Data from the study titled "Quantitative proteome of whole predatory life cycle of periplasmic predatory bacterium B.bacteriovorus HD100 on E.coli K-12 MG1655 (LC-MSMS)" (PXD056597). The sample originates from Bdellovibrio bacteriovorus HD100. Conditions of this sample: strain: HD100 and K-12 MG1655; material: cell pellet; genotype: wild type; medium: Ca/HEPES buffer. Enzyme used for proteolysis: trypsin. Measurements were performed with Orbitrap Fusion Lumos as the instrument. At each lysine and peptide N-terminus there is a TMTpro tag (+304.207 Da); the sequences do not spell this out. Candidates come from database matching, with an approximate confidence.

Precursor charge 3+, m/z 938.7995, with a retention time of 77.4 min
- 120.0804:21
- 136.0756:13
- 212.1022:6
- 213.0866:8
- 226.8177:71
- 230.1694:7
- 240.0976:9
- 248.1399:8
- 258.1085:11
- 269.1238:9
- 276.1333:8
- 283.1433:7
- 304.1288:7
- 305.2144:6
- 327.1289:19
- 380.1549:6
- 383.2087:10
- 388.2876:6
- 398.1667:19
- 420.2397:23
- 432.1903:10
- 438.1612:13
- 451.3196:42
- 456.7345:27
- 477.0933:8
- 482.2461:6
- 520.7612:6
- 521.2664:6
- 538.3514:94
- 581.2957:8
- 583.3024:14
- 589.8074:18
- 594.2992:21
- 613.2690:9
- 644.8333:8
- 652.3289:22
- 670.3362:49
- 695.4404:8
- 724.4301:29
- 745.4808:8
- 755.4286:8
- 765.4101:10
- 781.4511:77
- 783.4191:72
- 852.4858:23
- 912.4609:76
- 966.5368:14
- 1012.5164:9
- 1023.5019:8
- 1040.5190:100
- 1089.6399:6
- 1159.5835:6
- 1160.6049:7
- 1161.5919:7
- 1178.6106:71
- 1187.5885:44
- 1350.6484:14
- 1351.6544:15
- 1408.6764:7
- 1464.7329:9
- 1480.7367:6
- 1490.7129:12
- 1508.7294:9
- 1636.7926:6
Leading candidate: DYSLEQFYGTQPDNAGWSK
Posterior probability: 0.99
Modifications: only the fixed ones | Formula: C115[13C]14H186N26[15N]4O40 | Precursor error: -1.0 ppm | Share of listed intensity explained: 78% | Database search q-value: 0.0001 | Protein match: YARHG domain-containing protein (Bd2480, Q6MKC2) | Protein positions: 285-303 | Organism: Bdellovibrio bacteriovorus | Measured neutral mass: 2813.377 Da
Peak labels:
* 451.3196 = y1
* 538.3514 = y2
* 724.4301 = y3
* 781.4511 = y4
* 852.4858 = y5
* 966.5368 = y6
* 1178.6106 = y8
* 589.8074 = y8(2+)
* 1464.7329 = y11
* 420.2397 = b1
* 583.3024 = b2
* 670.3362 = b3
* 783.4191 = b4
* 912.4609 = b5
* 1040.5190 = b6
* 1187.5885 = b7
* 1350.6484 = b8
* 1508.7294 = b10
* 1636.7926 = b11
* 1160.6049 = y8-H2O
* 1161.5919 = y8-NH3
* 581.2957 = y8-NH3(2+)
* 644.8333 = y9-H2O(2+)
* 652.3289 = b3-H2O
* 765.4101 = b4-H2O
* 1023.5019 = b6-NH3
* 1490.7129 = b10-H2O
* 755.4286 = a4
* 213.0866 = PD internal
* 240.0976 = EQ-H2O internal
* 248.1399 = QF-CO internal
* 258.1085 = EQ internal
* 276.1333 = QF internal
* 327.1289 = PDN internal
* 398.1667 = PDNA internal
* 120.0804 = imm. F
* 136.0756 = imm. Y
* 305.2144 = tag ion
* 1351.6544 = b8 iso1